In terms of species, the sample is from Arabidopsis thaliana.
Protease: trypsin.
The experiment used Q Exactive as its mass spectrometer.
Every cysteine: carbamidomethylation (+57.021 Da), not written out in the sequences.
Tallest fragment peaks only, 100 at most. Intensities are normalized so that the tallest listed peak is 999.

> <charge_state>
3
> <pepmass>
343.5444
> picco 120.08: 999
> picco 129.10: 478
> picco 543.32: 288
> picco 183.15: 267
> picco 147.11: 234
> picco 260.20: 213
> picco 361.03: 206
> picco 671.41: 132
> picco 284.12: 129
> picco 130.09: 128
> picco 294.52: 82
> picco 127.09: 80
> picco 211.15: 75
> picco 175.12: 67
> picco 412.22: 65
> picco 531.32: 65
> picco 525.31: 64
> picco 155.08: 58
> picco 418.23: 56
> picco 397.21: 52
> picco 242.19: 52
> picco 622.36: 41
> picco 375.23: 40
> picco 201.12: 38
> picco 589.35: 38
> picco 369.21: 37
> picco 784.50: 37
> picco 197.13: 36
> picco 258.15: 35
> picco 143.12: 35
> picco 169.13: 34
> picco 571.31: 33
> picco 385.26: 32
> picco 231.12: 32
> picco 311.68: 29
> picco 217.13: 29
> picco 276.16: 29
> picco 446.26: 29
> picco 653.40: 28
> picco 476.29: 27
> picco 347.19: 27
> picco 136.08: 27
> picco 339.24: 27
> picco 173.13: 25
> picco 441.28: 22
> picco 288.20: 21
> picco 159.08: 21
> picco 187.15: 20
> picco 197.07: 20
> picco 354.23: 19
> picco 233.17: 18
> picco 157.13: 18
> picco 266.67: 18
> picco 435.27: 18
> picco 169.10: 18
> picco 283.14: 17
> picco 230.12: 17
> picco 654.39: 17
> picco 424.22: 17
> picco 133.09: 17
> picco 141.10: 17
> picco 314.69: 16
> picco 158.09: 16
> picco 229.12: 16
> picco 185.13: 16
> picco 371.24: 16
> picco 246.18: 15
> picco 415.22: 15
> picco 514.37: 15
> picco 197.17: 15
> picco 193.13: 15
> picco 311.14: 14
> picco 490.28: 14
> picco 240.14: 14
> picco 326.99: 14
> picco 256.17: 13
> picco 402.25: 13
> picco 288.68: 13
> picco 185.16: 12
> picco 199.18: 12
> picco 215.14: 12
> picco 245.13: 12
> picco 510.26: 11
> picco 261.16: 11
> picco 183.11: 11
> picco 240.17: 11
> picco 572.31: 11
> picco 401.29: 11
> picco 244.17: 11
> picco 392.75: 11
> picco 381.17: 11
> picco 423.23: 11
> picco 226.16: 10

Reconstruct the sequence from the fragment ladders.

The precursor appears at m/z 343.5444 with charge 3+; its neutral mass is 1027.611 Da.

From a start of water plus a proton (19.018), the y ions read from the C-terminal end:
y1 147.11: +128.09 = K
y2 260.20: +113.09 = L/I
y3 375.23: +115.03 = D
y4 446.26: +71.03 = A
y5 543.32: +97.06 = P
y6 671.41: +128.09 = K
y7 784.50: +113.09 = L/I
The whole peptide (MH+) lies 244.12 above the last y ion, matching tentatively F + P, or L/I + M, order unknown

Combined: [244.12]LKPADLK. These steps give only the mass of each gap. Read L as L or I.

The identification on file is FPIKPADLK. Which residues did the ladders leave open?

Gap 244.12 -> FP (244.121)
The whole peptide comes to 1027.607 Da, against 1027.611 measured.

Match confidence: very high
Interpreted peaks: 120.08 F immonium, 129.10 y1-H2O, 543.32 y5, 183.15 internal PI-CO, 147.11 y1, 260.20 y2, 671.41 y6, 284.12 internal PAD, 130.09 y1-NH3, 294.52 y8+++, 211.15 internal PI, 412.22 internal KPAD, 525.31 y5-H2O, 397.21 internal PADL, 242.19 y2-H2O, 622.36 internal PIKPAD, 375.23 y3, 201.12 internal DL-CO, 784.50 y7, 217.13 a2, 446.26 y4, 653.40 y6-H2O, 339.24 internal PIK, 441.28 y8++, 169.10 internal PA, 141.10 internal PA-CO, 229.12 internal DL, 245.13 b2, 392.75 y7++, 226.16 internal KP